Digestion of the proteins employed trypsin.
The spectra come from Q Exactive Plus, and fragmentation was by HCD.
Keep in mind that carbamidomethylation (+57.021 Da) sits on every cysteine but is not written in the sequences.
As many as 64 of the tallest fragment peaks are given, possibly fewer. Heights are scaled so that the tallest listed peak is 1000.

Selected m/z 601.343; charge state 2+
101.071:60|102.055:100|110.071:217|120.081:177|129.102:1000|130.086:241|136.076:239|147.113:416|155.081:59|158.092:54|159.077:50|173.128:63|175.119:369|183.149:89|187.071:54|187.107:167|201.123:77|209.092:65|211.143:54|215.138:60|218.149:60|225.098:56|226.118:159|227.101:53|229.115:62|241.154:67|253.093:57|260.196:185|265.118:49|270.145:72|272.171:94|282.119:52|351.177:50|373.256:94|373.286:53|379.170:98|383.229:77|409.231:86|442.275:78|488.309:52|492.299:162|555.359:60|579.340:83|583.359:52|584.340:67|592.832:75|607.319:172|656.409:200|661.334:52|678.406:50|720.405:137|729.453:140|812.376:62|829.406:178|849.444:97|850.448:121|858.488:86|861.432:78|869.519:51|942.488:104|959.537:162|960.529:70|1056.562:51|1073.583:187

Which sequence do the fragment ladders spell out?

Precursor record: m/z 601.343 | charge 2+ | neutral mass 1200.671 Da.

Take water plus a proton (19.018) as the start and read the y series from the C-terminus:
y1 147.113: +128.095 = K
y2 260.196: +113.083 = L/I
y3 373.286: +113.090 = L/I
y4 488.309: +115.023 = D
y? 729.453: +241.144 = a gap that fits L/I + Q (order open)
y? 858.488: +129.035 = E
y? 959.537: +101.049 = T
y? 1073.583: +114.046 = N
Final y -> MH+: 128.10 = K

b ladder (N-terminus first), start = proton (1.007):
b? 829.406: +828.399 = residues not identified by this step
b? 942.488: +113.082 = L/I
Beyond the last b ion, up to the whole peptide (MH+, less water): 241.18 = a gap that fits K + L/I (order open)

Sequence with mass gaps: KNTE(241.144 Da)DLLK. L stands for leucine or isoleucine, which have the same mass.

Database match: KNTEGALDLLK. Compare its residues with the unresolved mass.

241.144 = GAL (calculated 241.143)
Its calculated mass is 1200.671 Da, and the precursor gives 1200.671.

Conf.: firm, 99%
Assigned peaks: 147.11 y1, 260.20 y2, 373.29 y3, 488.31 y4, 729.45 y7, 858.49 y8, 959.54 y9, 1073.58 y10, 829.41 b8, 942.49 b9, 129.10 y1-18, 130.09 y1-17, 1056.56 y10-17, 226.12 b2-17, 812.38 b8-17, 592.83 prec-17^2, 102.06 E immonium